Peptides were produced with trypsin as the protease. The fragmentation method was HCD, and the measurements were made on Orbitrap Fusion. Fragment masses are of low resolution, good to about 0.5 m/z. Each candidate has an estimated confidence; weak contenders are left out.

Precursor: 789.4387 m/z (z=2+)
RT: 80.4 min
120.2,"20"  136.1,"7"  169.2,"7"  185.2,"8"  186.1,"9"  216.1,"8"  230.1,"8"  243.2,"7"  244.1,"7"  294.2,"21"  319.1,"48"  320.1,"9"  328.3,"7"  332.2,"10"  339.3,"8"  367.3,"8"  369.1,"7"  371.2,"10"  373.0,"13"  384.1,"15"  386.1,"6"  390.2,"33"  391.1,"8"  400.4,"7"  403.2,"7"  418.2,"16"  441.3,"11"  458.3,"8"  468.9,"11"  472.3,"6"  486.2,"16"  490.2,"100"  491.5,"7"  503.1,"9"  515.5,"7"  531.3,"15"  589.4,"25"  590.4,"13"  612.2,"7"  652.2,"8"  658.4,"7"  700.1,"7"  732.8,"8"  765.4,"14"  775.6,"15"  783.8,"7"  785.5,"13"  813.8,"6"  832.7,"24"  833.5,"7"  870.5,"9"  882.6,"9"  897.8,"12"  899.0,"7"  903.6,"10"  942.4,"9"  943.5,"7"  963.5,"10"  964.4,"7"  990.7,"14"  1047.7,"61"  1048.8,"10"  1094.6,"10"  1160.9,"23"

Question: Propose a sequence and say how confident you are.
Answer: FGNVLGSAGSVVPVFK
Conf.: almost certain, 99%

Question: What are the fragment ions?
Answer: 490.2 -> y4; 1047.7 -> y11; 319.1 -> b3; 589.4 -> y5; 832.7 -> y8; 1160.9 -> y12; 294.2 -> y2; 418.2 -> b4; 531.3 -> b5; 775.6 -> y7; 990.7 -> y10; 785.5 -> b9-H2O; 590.4 -> y5 iso1; 903.6 -> y9; 1048.8 -> y11 iso1; 658.4 -> b7-NH3; 515.5 -> y11-H2O(2+); 833.5 -> y8 iso1; 400.4 -> b4-H2O

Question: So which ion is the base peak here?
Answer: m/z 490.2 = y4; the last 4 residues (PVFK), charge 1+.